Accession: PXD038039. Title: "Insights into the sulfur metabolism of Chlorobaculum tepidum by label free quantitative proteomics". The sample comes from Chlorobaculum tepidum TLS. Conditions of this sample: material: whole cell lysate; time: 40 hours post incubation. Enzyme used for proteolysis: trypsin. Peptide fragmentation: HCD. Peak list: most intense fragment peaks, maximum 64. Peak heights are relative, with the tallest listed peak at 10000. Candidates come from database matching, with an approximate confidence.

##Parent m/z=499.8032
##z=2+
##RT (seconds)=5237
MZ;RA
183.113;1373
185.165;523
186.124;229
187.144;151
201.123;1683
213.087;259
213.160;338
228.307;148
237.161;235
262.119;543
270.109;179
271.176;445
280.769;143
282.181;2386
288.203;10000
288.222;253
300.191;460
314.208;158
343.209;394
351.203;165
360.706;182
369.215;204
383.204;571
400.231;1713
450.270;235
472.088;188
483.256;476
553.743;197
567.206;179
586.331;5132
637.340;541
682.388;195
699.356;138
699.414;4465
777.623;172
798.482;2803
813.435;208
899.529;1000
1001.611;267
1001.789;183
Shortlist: {"VTVLSVGPAR": "99%"}
Elemental formula: C44H79N13O13; Theoretical neutral mass: 997.5920 Da; Mass error: -0.2 ppm; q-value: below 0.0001; Observed mass: 997.592 Da; Stretches of unproven order: S5-V6, P8-R10
Assigned peaks: 183.11 b2-H2O, 185.17 internal VL-CO, 201.12 b2, 213.16 internal VL, 282.18 b3-H2O, 300.19 b3, 314.21 internal TVL, 343.21 y3, 383.20 y4-NH3, 400.23 y4, 450.27 y9^2, 586.33 y6, 682.39 y7-NH3, 699.41 y7, 798.48 y8, 899.53 y9